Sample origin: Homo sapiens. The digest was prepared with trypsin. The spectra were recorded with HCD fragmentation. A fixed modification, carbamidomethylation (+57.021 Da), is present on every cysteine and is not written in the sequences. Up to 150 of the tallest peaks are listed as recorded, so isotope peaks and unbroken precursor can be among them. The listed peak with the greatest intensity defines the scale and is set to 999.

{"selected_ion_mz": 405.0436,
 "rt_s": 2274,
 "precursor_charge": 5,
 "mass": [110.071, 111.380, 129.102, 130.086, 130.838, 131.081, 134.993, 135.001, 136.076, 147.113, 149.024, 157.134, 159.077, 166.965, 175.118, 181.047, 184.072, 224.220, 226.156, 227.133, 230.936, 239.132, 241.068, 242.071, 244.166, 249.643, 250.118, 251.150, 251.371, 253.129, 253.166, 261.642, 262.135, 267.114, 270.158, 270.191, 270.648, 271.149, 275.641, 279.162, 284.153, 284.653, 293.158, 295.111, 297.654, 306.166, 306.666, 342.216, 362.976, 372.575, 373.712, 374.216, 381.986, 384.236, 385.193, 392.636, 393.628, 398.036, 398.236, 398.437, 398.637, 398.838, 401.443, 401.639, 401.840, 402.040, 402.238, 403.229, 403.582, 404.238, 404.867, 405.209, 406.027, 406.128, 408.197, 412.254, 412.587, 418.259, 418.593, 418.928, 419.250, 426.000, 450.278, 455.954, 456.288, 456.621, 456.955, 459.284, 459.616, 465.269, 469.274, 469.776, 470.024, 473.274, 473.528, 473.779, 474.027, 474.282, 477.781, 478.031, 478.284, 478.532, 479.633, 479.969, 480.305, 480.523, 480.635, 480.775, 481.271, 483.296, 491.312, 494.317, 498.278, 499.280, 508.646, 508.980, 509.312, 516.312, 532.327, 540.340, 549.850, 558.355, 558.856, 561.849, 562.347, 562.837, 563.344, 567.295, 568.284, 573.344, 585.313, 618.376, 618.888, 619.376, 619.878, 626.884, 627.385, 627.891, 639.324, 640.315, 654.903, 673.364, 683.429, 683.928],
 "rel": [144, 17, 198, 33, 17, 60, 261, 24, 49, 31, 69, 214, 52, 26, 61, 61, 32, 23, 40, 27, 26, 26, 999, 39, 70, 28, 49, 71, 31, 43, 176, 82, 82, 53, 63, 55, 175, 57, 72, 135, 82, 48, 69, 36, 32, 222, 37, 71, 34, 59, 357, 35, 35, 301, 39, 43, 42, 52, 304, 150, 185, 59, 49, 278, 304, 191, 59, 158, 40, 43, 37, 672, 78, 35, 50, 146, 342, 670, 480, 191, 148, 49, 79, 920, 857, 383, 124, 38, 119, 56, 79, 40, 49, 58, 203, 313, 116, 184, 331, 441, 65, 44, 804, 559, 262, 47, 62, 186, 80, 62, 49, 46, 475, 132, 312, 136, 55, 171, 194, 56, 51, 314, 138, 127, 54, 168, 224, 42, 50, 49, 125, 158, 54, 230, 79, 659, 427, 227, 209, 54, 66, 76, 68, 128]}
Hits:
* IRNNSAIHIRVFRVTPK (0.99)
Formula: C90H153N31O22
Calculated mass: 2020.1806 Da
Observed mass: 2020.182 Da
Order not shown by the fragments: I1-R2, I9-T15
Ion assignments:
147.113	y1
244.166	y2
558.355	y9(2+)
372.575	y9(3+)
626.884	y10(2+)
418.259	y10(3+)
683.429	y11(2+)
455.954	y11(3+)
479.633	y12(3+)
508.646	y13(3+)
270.191	b2
384.236	b3
498.278	b4
249.643	b4(2+)
585.313	b5
293.158	b5(2+)
129.102	y1-18
130.086	y1-17
226.156	y2-18
549.850	y9-17(2+)
618.376	y10-17(2+)
253.166	b2-17
567.295	b5-18
568.284	b5-17
284.153	b5-18(2+)
639.324	b6-17
401.443	precursor-18(5+)
401.639	precursor-17(5+)
385.193	internal-RNN
110.071	imm H
284.653	b5-18(2+)+i
401.840	precursor-17(5+)+i
402.040	precursor-17(5+)+2i
402.238	precursor-17(5+)+3i
418.593	y10(3+)+i
418.928	y10(3+)+2i
456.288	y11(3+)+i
456.621	y11(3+)+2i
456.955	y11(3+)+3i
479.969	y12(3+)+i
480.305	y12(3+)+2i
480.635	y12(3+)+3i
499.280	b4+i
508.980	y13(3+)+i
509.312	y13(3+)+2i
558.856	y9(2+)+i
627.385	y10(2+)+i
627.891	y10(2+)+2i